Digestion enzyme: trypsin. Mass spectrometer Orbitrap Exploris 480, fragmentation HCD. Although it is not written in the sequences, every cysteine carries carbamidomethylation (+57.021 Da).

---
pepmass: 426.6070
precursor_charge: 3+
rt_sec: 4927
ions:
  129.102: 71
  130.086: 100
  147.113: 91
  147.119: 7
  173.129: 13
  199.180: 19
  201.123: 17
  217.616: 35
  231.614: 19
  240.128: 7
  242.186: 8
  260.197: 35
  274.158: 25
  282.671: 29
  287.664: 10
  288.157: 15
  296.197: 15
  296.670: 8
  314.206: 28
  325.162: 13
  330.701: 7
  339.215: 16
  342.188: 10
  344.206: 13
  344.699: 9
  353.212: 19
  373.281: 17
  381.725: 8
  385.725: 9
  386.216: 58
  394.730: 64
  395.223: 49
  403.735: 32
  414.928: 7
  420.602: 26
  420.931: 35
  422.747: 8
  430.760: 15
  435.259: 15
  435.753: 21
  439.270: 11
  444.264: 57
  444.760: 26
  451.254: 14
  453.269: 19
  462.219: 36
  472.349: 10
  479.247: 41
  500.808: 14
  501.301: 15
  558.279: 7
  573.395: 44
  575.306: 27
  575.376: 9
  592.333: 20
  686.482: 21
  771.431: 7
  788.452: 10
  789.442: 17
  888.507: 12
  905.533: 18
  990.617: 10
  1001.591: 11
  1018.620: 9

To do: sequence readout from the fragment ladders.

Converting the precursor at m/z 426.6070 (3+) to neutral mass gives 1276.799 Da.

y series, read from the C-terminus, beginning at water plus a proton (19.018):
y1 147.113: +128.095 = K
y2 260.197: +113.084 = L/I
y3 373.281: +113.084 = L/I
y4 472.349: +99.068 = V
y5 573.395: +101.046 = T
y6 686.482: +113.087 = L/I
Delta mass, final y ion to intact peptide (MH+): 591.32 = residues left unassigned

b-ion ladder, read starting at the N-terminus, from a single proton (1.007):
b? 342.188: +341.181 = residues left unassigned
b? 479.247: +137.059 = H
b? 592.333: +113.086 = L/I
b? 905.533: +313.200 = residues left unassigned
b? 1018.620: +113.087 = L/I
Difference between MH+ less water and the last b ion: 241.18 = a gap, perhaps K + L/I

Together the steps give <341.181>HLLTVLLK, with each open stretch written as its mass. Each L may be isoleucine.

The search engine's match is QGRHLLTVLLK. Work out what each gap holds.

341.181 = QGR (calculated 341.181)
Calculated mass 1276.798 Da; observed 1276.799 Da.

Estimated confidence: high, 99%
Peak annotations: 147.113 [y1] | 260.197 [y2] | 373.281 [y3] | 472.349 [y4] | 573.395 [y5] | 686.482 [y6] | 575.376 [y10 2+] | 342.188 [b3] | 479.247 [b4] | 240.128 [b4 2+] | 592.333 [b5] | 296.670 [b5 2+] | 353.212 [b6 2+] | 403.735 [b7 2+] | 905.533 [b8] | 453.269 [b8 2+] | 1018.620 [b9] | 129.102 [y1-H2O] | 130.086 [y1-NH3] | 242.186 [y2-H2O] | 325.162 [b3-NH3] | 462.219 [b4-NH3] | 231.614 [b4-NH3 2+] | 575.306 [b5-NH3] | 287.664 [b5-H2O 2+] | 288.157 [b5-NH3 2+] | 344.206 [b6-H2O 2+] | 344.699 [b6-NH3 2+] | 788.452 [b7-H2O] | 789.442 [b7-NH3] | 394.730 [b7-H2O 2+] | 395.223 [b7-NH3 2+] | 888.507 [b8-NH3] | 444.264 [b8-H2O 2+] | 444.760 [b8-NH3 2+] | 1001.591 [b9-NH3] | 500.808 [b9-H2O 2+] | 501.301 [b9-NH3 2+] | 451.254 [a4] | 990.617 [a9] | 420.602 [parent-H2O 3+] | 420.931 [parent-NH3 3+] | 173.129 [internal TV-CO] | 201.123 [internal TV] | 296.197 [internal LTV-H2O] | 314.206 [internal LTV]